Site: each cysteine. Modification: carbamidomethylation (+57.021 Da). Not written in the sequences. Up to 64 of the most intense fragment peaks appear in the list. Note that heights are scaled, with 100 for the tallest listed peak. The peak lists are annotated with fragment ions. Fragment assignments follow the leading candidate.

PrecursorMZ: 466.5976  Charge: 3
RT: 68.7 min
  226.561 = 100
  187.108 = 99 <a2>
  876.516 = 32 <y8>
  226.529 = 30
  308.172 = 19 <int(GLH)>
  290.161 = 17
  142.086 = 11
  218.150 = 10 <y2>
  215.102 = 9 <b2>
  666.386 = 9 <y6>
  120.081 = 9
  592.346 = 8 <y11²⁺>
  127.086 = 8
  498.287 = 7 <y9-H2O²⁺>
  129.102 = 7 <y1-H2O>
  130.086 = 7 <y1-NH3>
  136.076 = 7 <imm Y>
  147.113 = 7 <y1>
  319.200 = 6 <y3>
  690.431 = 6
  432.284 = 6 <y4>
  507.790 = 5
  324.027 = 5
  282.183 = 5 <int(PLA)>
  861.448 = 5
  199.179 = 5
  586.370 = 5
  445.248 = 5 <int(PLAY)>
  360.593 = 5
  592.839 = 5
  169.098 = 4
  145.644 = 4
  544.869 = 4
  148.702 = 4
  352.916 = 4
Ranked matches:
  DVGLHPLAYLTAK [99%]
Elemental formula: C65H104N16O18
Calculated monoisotopic mass: 1396.7715 Da
Error: -0.3 ppm
Matched intensity: 51%
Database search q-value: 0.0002
Measured neutral mass: 1396.771 Da
Order taken from the database: D1-V2, G3-H5, P6-L7, A8-Y9

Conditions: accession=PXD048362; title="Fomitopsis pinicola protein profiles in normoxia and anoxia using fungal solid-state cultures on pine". Species sampled: Fomitopsis pinicola. Enzyme used for proteolysis: trypsin. Source instrument: Orbitrap Exploris 480.